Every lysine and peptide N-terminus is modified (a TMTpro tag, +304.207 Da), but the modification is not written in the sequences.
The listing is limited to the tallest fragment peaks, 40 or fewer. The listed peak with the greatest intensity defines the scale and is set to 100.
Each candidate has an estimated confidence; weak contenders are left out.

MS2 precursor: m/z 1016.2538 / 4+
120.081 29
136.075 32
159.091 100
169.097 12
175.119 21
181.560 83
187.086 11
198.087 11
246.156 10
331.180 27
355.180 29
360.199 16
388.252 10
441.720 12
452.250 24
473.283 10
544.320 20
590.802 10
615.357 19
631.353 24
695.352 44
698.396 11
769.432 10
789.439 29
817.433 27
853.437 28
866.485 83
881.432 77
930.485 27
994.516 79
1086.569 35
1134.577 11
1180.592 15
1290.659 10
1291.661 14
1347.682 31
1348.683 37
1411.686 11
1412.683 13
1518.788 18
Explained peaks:
175.119 y1 +R
246.156 y2 +A
360.199 y3 +N
473.283 y4 +I
544.320 y5 +A
615.357 y6 +A
930.485 y9 +PAM(+15.99)
1411.686 y14
452.250 b1 +M(+15.99)
695.352 b3 +WG
881.432 b4 +W
994.516 b5 +L
1180.592 b6 +W
698.396 y7-CH4SO
769.432 y8-CH4SO
866.485 y9-CH4SO
1086.569 y11-CH4SO
1290.659 y13-CH4SO
1347.682 y14-CH4SO
631.353 b3-CH4SO
817.433 b4-CH4SO
853.437 a4
169.097 PA internal
120.081 imm(F)
136.075 imm(Y)
159.091 imm(W)
1291.661 y13-CH4SO iso1
1348.683 y14-CH4SO iso1
1412.683 y14 iso1
Candidate: M(+15.99)WGWLWTEAGAQSELETALGIGGFGYPAM(+15.99)AAINAR
Posterior probability: 0.80
Close rivals: M(+15.99)WGWLWTEAGAQSELETALGIGGFGYP(+15.99)AMAAINAR (0.05)
These differ only in where the modification sits.
Taxon: Homo sapiens
Observed mass: 4060.986 Da

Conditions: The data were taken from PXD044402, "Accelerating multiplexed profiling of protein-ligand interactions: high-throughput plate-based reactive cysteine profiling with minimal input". The sample originates from Homo sapiens. The proteins were cleaved with trypsin. Setup: Orbitrap Eclipse, HCD.